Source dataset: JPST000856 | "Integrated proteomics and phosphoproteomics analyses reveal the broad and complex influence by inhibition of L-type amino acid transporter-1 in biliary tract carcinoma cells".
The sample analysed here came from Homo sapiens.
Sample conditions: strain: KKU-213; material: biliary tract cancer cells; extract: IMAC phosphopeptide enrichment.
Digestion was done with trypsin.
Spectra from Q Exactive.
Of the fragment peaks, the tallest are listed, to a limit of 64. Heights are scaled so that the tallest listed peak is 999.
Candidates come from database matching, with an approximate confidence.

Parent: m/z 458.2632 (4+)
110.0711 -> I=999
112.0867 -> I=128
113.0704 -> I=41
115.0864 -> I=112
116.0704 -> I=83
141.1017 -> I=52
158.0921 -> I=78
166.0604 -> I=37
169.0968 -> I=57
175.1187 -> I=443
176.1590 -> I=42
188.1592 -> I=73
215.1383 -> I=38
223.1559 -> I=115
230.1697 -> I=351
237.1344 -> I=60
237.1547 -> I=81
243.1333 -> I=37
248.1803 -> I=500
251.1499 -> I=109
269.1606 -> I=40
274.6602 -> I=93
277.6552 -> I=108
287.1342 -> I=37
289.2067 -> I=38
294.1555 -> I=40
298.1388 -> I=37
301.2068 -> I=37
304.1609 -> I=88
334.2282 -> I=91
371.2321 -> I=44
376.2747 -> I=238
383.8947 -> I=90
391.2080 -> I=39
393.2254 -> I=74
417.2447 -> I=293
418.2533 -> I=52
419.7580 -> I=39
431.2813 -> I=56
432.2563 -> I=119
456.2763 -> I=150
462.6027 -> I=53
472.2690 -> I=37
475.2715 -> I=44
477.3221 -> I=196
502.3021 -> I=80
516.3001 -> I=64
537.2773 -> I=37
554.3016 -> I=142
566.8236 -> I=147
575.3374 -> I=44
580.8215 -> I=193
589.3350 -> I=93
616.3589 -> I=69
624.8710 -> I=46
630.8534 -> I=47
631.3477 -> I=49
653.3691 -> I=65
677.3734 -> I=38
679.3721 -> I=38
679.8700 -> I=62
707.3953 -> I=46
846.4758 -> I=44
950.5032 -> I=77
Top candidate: (+229.16)-SRPPGRPAEVHLER - 99%
PTMs: a TMT 6/10/11-plex tag on the N-terminus
Chemical formula: C76[13C]4H133N26[15N]O22
Calculated monoisotopic mass: 1829.0223 Da
Precursor error: +0.8 ppm
Matched intensity: 62%
Cleavages seen: 7 of 13
Organism: Homo sapiens
Neutral mass: 1829.024 Da
Stretches of unproven order: S1-R2, P3-R6, P7-E9
Interpreted peaks:
110.0711 -> I=999 = imm(H)
112.0867 -> I=128 = imm(R-NH3)
113.0704 -> I=41 = none
115.0864 -> I=112 = none
116.0704 -> I=83 = none
141.1017 -> I=52 = internal PA-CO
158.0921 -> I=78 = y1-NH3
166.0604 -> I=37 = none
169.0968 -> I=57 = internal PA
175.1187 -> I=443 = y1
176.1590 -> I=42 = none
188.1592 -> I=73 = none
215.1383 -> I=38 = internal LE-CO
223.1559 -> I=115 = internal HL-CO
230.1697 -> I=351 = intact tag
237.1344 -> I=60 = internal VH
237.1547 -> I=81 = b2²⁺
243.1333 -> I=37 = internal LE
248.1803 -> I=500 = none
251.1499 -> I=109 = internal HL
269.1606 -> I=40 = none
274.6602 -> I=93 = none
277.6552 -> I=108 = y4²⁺
287.1342 -> I=37 = y2-NH3
289.2067 -> I=38 = a1
294.1555 -> I=40 = none
298.1388 -> I=37 = internal PAE
301.2068 -> I=37 = none
304.1609 -> I=88 = y2
334.2282 -> I=91 = none
371.2321 -> I=44 = none
376.2747 -> I=238 = none
383.8947 -> I=90 = none
391.2080 -> I=39 = none
393.2254 -> I=74 = b9³⁺
417.2447 -> I=293 = y3
418.2533 -> I=52 = none
419.7580 -> I=39 = none
431.2813 -> I=56 = none
432.2563 -> I=119 = b6-NH3²⁺
456.2763 -> I=150 = b2-NH3
462.6027 -> I=53 = none
472.2690 -> I=37 = none
475.2715 -> I=44 = none
477.3221 -> I=196 = none
502.3021 -> I=80 = none
516.3001 -> I=64 = b8-NH3²⁺
537.2773 -> I=37 = y4-NH3
554.3016 -> I=142 = y4
566.8236 -> I=147 = none
575.3374 -> I=44 = none
580.8215 -> I=193 = b9-NH3²⁺
589.3350 -> I=93 = b9²⁺
616.3589 -> I=69 = none
624.8710 -> I=46 = none
630.8534 -> I=47 = none
631.3477 -> I=49 = none
653.3691 -> I=65 = y5
677.3734 -> I=38 = none
679.3721 -> I=38 = y12²⁺
679.8700 -> I=62 = y12²⁺+i
707.3953 -> I=46 = b11²⁺
846.4758 -> I=44 = none
950.5032 -> I=77 = y8